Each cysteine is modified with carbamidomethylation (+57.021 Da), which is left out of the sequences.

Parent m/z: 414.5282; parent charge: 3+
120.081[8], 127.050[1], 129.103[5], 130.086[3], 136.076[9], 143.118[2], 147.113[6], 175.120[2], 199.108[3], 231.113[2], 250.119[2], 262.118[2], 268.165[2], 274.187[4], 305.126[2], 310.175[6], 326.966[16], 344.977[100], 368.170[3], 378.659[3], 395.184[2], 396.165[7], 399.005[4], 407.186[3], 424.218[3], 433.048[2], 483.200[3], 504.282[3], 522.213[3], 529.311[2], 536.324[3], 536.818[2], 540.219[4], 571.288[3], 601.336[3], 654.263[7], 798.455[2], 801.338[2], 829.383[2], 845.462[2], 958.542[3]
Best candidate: QFHSGNFNYK
P(correct): 0.99
Formula: C57H76N16O16
Monoisotopic mass: 1240.5625 Da
Bond coverage: 5 of 9
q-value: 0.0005
Source protein: DNA replication licensing factor MCM5 (LOC113498723, A0A7E5W215)
Location: 41-50
Taxon: Trichoplusia ni
Residues whose order the peaks leave open: Q1-H3, S4-N6
Marked peaks:
120.081[8] imm F, 127.050[1] unknown, 129.103[5] y1-H2O, 130.086[3] y1-NH3, 136.076[9] imm Y, 143.118[2] unknown, 147.113[6] y1, 175.120[2] unknown, 199.108[3] unknown, 231.113[2] unknown, 250.119[2] unknown, 262.118[2] unknown, 268.165[2] unknown, 274.187[4] unknown, 305.126[2] unknown, 310.175[6] y2, 326.966[16] unknown, 344.977[100] unknown, 368.170[3] unknown, 378.659[3] unknown, 395.184[2] b3-H2O, 396.165[7] b3-NH3, 399.005[4] unknown, 407.186[3] unknown, 424.218[3] y3, 433.048[2] unknown, 483.200[3] b4-NH3, 504.282[3] unknown, 522.213[3] unknown, 529.311[2] unknown, 536.324[3] unknown, 536.818[2] unknown, 540.219[4] b5-NH3, 571.288[3] y4, 601.336[3] unknown, 654.263[7] b6-NH3, 798.455[2] unknown, 801.338[2] b7-NH3, 829.383[2] y7, 845.462[2] unknown, 958.542[3] unknown

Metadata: Organisms in this study: Spodoptera frugiperda and Trichoplusia ni. Experimental condition: strain: High Five; material: cells; extract: tryptic peptides, high pH reversed-phase prefractionated; method: MaxQuant Andromeda peak list, HCD FTMS. Peptides were generated by digestion with trypsin. Peaks come from MaxQuant's processed lists, in which most multiply charged fragments are given as 1+.